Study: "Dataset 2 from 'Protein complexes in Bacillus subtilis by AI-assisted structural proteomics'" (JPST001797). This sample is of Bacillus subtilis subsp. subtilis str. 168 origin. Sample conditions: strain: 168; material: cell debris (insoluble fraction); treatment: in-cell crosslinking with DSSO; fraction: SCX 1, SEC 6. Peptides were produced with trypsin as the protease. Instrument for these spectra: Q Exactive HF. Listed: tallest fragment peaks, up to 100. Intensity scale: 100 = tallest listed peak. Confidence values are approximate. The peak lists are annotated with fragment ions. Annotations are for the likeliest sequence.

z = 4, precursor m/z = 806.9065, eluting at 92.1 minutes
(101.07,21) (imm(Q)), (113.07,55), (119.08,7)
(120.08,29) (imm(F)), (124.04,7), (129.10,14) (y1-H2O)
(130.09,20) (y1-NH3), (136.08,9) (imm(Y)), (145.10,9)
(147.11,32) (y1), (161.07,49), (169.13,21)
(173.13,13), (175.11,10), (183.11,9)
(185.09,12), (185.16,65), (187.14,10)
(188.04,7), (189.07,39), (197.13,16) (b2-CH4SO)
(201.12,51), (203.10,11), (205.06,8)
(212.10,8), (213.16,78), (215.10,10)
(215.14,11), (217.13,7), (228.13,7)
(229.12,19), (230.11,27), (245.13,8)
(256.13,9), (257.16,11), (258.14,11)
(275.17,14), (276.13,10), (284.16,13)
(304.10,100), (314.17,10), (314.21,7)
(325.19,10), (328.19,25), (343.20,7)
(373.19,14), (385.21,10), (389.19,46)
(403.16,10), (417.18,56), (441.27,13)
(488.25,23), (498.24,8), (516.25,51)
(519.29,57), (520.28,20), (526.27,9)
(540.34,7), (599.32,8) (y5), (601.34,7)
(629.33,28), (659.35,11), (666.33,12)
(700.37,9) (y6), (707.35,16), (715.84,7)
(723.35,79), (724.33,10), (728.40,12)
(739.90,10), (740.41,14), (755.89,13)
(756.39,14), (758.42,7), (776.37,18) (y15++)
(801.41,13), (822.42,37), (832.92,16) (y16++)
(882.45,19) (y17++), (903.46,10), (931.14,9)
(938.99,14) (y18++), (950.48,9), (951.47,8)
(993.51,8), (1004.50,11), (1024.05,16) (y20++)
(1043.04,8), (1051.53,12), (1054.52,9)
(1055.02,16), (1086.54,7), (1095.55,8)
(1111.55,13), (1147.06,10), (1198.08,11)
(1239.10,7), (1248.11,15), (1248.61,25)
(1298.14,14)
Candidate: M(ox)IAQYAIGGQEGLLVLGTDHAAEAVTGFFTK (very likely)
PTMs: oxidation on M1
Error: -7.9 ppm
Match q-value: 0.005
Protein: NH(3)-dependent NAD(+) synthetase (nadE, P08164)
Residues: 141-171
Species: Bacillus subtilis
Stretches of unproven order: M1-E11, G12-L13, G17-V25, G27-T30